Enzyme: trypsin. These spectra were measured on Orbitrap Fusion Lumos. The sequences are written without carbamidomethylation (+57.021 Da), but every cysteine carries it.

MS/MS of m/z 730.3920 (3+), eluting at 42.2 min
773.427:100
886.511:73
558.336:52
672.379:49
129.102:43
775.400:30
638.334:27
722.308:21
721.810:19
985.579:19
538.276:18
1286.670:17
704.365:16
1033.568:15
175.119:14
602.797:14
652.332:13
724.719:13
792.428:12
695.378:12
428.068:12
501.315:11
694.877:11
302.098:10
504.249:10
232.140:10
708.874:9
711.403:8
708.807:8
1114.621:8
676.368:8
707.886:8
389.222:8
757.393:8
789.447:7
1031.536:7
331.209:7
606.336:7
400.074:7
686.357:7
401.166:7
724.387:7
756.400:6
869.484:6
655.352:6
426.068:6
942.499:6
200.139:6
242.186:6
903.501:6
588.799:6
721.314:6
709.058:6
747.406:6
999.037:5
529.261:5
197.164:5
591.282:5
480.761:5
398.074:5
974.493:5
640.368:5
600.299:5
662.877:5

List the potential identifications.
* KLM(ox)DSIAKGDEVLTNGGLVGR [0.99]

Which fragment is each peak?
773.427 is y8+, 886.511 is y9+, 558.336 is y6+, 672.379 is y7+, 775.400 is b7+, 985.579 is y10+, 538.276 is b10++, 1286.670 is y13+, 704.365 is b6+, 175.119 is y1+, 602.797 is b11++, 652.332 is b12++, 724.719 is parent-NH3+++, 501.315 is y5+, 302.098 is internal GDE, 504.249 is b4+, 232.140 is y2+, 708.874 is b13++, 711.403 is b7-CH4SO+, 1114.621 is y11+, 676.368 is a6+, 707.886 is y14++, 389.222 is b3+, 757.393 is b7-H2O+, 331.209 is y3+, 686.357 is b6-H2O+, 401.166 is internal GDEV, 724.387 is parent-H2O+++, 756.400 is y8-NH3+, 869.484 is y9-NH3+, 655.352 is y7-NH3+, 942.499 is y19-CH4SO++, 200.139 is internal AK, 242.186 is b2+, 903.501 is b8+, 709.058 is parent-CH4SO+++, 747.406 is a7+, 591.282 is b5+, 480.761 is b9++, 974.493 is y19++, 640.368 is b6-CH4SO+